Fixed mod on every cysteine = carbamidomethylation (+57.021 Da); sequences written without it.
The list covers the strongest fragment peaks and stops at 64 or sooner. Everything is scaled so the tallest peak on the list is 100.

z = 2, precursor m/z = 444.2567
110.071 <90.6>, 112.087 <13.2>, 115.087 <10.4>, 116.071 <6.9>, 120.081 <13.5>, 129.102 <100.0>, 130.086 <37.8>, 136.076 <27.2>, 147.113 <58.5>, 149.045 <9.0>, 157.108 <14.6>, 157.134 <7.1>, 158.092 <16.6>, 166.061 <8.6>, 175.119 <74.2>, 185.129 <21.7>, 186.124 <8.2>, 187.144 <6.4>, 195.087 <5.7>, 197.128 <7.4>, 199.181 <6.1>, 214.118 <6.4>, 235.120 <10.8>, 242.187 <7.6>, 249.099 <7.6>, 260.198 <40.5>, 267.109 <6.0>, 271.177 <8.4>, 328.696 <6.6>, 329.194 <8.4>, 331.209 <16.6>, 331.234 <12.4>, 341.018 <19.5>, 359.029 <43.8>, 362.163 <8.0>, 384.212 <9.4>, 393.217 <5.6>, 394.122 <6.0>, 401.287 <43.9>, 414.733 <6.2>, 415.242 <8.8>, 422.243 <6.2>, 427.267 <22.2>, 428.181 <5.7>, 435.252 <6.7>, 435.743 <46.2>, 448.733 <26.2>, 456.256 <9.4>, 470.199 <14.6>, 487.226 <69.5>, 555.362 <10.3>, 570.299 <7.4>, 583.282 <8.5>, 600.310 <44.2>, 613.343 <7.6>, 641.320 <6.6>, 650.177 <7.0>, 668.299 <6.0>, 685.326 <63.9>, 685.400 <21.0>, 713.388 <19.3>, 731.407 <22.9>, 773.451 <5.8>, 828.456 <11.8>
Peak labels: 175.119: y1, 401.287: y3, 731.407: y7, 487.226: b5, 600.310: b6, 713.388: b7, 157.108: y1-H2O, 158.092: y1-NH3, 271.177: y2-NH3, 470.199: b5-NH3, 583.282: b6-NH3, 685.400: a7, 435.252: prec-H2O++, 435.743: prec-NH3++, 112.087: imm. R-NH3
Plausible peptides: {"RGTGDLIR": "90%"}
Monoisotopic mass: 886.4985 Da
Precursor mass error: +0.4 ppm
Backbone bonds with an ion: 4 of 7
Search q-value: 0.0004
Measured neutral mass: 886.499 Da
Cleavage: one end was not made by the enzyme

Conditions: Enzyme: trypsin. Spectra were recorded on Orbitrap Exploris 480 using HCD fragmentation.